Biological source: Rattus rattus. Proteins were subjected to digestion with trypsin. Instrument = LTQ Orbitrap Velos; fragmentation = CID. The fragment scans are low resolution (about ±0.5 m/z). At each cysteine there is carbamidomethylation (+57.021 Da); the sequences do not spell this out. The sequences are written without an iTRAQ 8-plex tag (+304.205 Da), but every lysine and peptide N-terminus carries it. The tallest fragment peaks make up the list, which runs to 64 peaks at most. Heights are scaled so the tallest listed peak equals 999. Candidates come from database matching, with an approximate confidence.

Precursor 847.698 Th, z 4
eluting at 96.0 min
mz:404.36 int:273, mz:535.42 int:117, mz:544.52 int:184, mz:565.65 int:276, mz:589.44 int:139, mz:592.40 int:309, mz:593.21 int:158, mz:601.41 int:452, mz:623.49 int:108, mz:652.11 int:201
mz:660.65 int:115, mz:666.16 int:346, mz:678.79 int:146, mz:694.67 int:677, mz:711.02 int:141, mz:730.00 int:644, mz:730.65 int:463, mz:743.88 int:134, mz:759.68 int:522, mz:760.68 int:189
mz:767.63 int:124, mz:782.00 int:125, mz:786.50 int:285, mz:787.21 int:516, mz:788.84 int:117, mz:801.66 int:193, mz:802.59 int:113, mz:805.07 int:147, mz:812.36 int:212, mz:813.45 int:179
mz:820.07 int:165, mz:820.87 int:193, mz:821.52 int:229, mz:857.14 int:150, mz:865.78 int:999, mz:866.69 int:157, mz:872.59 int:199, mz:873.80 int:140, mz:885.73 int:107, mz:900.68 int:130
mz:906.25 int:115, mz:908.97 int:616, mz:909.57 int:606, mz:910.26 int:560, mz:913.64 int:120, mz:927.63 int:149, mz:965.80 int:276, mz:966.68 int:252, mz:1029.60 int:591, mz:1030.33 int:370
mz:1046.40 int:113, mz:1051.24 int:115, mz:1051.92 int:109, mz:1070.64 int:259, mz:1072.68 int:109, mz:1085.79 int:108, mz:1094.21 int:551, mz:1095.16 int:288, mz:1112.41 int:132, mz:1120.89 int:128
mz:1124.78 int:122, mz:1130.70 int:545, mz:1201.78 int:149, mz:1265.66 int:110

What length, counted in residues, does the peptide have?
Its length is 31 residues.

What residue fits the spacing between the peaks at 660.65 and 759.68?
Measured gap 99.03 versus residue mass 99.07: a match to valine (V).

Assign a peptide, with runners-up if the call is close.
VGQAVLDTLEGALSAGDLATAPTHYLEAGSR (confidence 99%)

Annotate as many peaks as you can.
b1+ (404.36), b3+ (589.44), y11++ or b9++ (601.41), y12++ (652.11), b4+ (660.65), y22+++ or b12++ (730.00), b5+ (759.68), b5+ M+1 (760.68), y15++ (801.66), y17++ or b15++ (865.78), b6+ (872.59), y18++ (908.97), y27+++ (910.26), y19++ (965.80), y21++ (1029.60), b8-H2O+ (1070.64), y22++ or b20++ (1094.21), b21-H2O++ (1120.89), y10+ (1130.70), y11+ or b9+ (1201.78)

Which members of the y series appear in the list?
y10, y12, y15, y18, y19, y21 and y27.

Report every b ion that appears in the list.
b1, b3, b4, b5 and b6.

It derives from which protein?
Tubulin polyglutamylase complex subunit 1 (Tpgs1, D4A463, Rattus norvegicus), residues 229 to 259.